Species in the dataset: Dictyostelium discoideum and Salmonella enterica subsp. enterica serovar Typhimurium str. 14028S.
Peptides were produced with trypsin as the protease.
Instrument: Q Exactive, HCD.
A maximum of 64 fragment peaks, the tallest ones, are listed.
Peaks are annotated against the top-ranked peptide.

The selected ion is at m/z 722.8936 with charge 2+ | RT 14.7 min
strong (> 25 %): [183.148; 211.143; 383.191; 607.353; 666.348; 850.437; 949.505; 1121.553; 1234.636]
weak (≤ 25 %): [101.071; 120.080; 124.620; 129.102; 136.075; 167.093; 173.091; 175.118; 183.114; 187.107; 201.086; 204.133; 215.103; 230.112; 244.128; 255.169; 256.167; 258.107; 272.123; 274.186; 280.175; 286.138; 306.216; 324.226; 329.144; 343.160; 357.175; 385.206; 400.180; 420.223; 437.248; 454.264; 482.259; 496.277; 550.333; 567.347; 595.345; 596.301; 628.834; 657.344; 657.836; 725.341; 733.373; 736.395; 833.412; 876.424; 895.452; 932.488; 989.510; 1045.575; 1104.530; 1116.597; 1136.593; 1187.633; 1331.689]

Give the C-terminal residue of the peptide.
R (arginine).

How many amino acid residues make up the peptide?
12 residues long.

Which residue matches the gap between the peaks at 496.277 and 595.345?
Measured gap 99.068 versus residue mass 99.068: a match to valine (V).

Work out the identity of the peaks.
175.118 y1
274.186 y2
437.248 y3
550.333 y4
607.353 y5
736.395 y6
850.437 y7
949.505 y8
1121.553 y9
1234.636 y10
1331.689 y11
666.348 y11^2+
211.143 b2
324.226 b3
496.277 b4
595.345 b5
895.452 b8
420.223 y3-NH3
833.412 y7-NH3
1104.530 y9-NH3
657.344 y11-H2O^2+
657.836 y11-NH3^2+
306.216 b3-H2O
183.148 a2
567.347 a5
244.128 internal D[Carbamidomethyl]V-CO
272.123 internal D[Carbamidomethyl]V
286.138 internal LD[Carbamidomethyl]
343.160 internal VNE
383.191 internal PLD[Carbamidomethyl]
385.206 internal LD[Carbamidomethyl]V
400.180 internal VNEG
482.259 internal PLD[Carbamidomethyl]V
596.301 internal PLD[Carbamidomethyl]VN
725.341 internal PLD[Carbamidomethyl]VNE
136.075 Imm-Y

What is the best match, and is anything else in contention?
* IPLD[Carbamidomethyl]VNEGIYVR	high

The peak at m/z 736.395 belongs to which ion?
Peak at m/z 736.395, assigned y6: the last 6 residues (EGIYVR), charge 1+.

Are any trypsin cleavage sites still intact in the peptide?
Zero.